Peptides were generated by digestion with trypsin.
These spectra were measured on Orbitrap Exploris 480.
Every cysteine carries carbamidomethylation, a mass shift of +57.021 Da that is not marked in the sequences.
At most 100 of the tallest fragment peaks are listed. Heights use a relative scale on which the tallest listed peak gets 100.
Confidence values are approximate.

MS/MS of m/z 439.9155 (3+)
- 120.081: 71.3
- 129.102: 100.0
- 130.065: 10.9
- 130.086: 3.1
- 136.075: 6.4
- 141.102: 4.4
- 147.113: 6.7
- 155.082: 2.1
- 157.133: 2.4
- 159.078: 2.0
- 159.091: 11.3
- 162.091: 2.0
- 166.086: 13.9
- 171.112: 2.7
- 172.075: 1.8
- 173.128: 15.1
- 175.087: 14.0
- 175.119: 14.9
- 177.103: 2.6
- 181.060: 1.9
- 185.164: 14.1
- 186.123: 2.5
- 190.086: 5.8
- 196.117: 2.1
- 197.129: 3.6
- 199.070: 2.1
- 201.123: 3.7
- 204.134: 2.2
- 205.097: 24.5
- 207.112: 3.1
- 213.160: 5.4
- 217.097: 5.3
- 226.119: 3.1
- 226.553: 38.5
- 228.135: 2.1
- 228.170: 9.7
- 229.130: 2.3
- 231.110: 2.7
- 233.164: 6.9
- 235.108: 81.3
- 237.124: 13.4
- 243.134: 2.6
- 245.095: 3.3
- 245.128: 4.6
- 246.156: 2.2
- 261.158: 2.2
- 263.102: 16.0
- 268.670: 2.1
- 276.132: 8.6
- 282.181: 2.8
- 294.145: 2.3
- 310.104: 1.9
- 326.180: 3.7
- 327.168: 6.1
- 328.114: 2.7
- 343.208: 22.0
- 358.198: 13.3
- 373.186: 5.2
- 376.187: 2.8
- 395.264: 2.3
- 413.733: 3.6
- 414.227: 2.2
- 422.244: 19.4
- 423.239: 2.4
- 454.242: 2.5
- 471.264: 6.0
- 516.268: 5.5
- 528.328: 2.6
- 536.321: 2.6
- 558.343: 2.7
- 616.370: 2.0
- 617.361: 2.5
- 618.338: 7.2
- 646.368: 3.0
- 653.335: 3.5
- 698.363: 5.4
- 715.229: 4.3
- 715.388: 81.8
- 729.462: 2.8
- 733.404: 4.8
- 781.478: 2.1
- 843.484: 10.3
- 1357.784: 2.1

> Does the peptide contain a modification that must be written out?
No modifications to list.

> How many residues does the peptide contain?
11 residues in total.

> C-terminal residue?
Arginine, R.

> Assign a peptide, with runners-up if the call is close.
DFIVKPFQPAR [0.99]

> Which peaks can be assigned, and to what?
120.08,imm F
175.12,y_1
185.16,int(IV-CO)
213.16,int(IV)
226.12,int(QP)
228.17,int(VK)
229.13,y_2-NH3
233.16,int(FI-CO)
235.11,a_2
245.10,b_2-H2O
245.13,int(PF)
246.16,y_2
261.16,int(FI)
263.10,b_2
276.13,int(FQ)
326.18,y_3-NH3
343.21,y_3
358.20,y_6²⁺
373.19,int(PFQ)
376.19,b_3
413.73,y_7-NH3²⁺
422.24,y_7²⁺
454.24,y_4-NH3
471.26,y_4
528.33,y_9²⁺
618.34,y_5
698.36,y_6-NH3
715.39,y_6
843.48,y_7

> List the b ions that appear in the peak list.
b2 and b3.